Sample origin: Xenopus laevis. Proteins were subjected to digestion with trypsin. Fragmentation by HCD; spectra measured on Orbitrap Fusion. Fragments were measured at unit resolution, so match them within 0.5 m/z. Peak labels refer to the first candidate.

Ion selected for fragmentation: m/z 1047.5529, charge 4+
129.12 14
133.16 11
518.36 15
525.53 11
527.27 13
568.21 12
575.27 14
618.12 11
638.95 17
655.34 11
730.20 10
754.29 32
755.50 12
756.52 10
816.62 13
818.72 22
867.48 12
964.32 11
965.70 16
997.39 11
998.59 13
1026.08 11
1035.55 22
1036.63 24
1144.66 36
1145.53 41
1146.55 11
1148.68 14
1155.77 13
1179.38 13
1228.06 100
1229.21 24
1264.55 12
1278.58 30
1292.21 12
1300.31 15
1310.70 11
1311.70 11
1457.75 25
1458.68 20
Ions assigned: 1144.66 -> y9 | 1457.75 -> y12 | 1179.38 -> y20 2+ | 1228.06 -> y21 2+ | 818.72 -> y21 3+ | 1278.58 -> y22 2+ | 1292.21 -> y34 3+ | 655.34 -> b6 | 754.29 -> b7 | 1035.55 -> b10 | 518.36 -> b10 2+ | 1148.68 -> b11 | 638.95 -> b12 2+ | 816.62 -> b15 2+ | 129.12 -> y1-H2O | 1458.68 -> y12 isotope
Interpretation: SPQDKVVPIAIQLNQTPGEENPIFLPTDPKWDWTLAK isolated at M+1
Posterior probability: 0.85
Modifications: none; Matched intensity: 54%; Observed mass: 4186.182 Da (M+1 peak); Order not shown by the fragments: S1-Q3, D4-V6, P8-A10, L13-Q15, G18-L25, P26-D28, P29-K37